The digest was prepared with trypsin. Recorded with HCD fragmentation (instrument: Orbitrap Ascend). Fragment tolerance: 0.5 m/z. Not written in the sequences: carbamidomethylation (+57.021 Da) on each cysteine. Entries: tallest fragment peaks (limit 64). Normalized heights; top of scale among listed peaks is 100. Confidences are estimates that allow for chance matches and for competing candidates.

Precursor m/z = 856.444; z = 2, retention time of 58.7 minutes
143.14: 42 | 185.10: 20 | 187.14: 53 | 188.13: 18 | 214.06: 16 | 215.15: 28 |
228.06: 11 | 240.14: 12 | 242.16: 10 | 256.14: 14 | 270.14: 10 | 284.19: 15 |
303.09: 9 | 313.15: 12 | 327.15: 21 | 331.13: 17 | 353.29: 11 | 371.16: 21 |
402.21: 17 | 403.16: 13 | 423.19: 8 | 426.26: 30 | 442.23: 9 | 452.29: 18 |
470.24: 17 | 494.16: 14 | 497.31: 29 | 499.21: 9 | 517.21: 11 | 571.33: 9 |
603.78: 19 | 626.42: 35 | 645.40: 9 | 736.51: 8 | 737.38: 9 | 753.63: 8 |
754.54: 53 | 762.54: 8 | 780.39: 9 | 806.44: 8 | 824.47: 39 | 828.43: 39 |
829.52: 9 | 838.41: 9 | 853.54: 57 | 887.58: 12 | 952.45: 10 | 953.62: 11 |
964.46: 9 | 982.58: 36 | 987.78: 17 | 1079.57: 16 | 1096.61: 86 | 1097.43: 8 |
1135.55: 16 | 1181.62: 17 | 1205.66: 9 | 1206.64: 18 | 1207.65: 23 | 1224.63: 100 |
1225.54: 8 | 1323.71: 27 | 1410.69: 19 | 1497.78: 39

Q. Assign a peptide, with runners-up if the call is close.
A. TLSSVQNEVQEALQR(+10.01)
Probability correct: 0.99

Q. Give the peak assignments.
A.
y(1) 185.10
y(2) 313.15
y(3) 426.26
y(4) 497.31
y(5) 626.42
y(6) 754.54
y(7) 853.54
y(8) 982.58
y(9) 1096.61
y(10) 1224.63
y(11) 1323.71
y(12) 1410.69
y(13) 1497.78
b(2) 215.15
y(6)-H2O 736.51
y(6)-NH3 737.38
y(9)-NH3 1079.57
y(10)-H2O 1206.64
y(10)-NH3 1207.65
b(3)-H2O 284.19
b(4)-H2O 371.16
b(5)-H2O 470.24
a(2) 187.14
y(9) isotope 1097.43
y(10) isotope 1225.54